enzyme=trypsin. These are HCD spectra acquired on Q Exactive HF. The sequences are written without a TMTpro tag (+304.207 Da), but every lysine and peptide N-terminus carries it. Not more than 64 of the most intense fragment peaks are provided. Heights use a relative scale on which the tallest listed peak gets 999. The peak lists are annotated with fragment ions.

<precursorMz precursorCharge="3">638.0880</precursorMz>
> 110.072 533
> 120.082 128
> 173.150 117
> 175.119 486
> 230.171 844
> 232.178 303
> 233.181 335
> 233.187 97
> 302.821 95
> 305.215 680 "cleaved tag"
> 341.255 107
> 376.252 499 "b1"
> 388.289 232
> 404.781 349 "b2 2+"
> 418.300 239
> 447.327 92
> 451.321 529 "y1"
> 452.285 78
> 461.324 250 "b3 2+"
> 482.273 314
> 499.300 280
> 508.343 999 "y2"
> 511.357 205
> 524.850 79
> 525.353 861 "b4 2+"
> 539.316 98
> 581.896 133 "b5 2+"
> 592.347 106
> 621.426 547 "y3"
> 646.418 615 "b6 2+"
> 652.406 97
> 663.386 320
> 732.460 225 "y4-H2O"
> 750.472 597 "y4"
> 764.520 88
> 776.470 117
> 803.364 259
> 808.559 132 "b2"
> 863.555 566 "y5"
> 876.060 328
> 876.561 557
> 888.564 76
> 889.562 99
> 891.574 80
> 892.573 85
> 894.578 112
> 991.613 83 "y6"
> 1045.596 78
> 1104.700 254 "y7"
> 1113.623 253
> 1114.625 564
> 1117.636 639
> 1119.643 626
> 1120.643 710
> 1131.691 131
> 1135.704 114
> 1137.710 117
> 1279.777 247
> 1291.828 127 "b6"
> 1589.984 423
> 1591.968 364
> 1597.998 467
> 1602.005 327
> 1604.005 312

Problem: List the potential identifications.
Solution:
- AKLQIELGK: 0.99

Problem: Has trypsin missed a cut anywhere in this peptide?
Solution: After K2; 1 in total.

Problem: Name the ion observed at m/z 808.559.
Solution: m/z: 808.559 | Ion: b2 | Description: the first 2 residues (AK), charge 1+

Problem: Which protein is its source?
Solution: Lamin-B1 (Lmnb1, P14733), residues 102 to 110.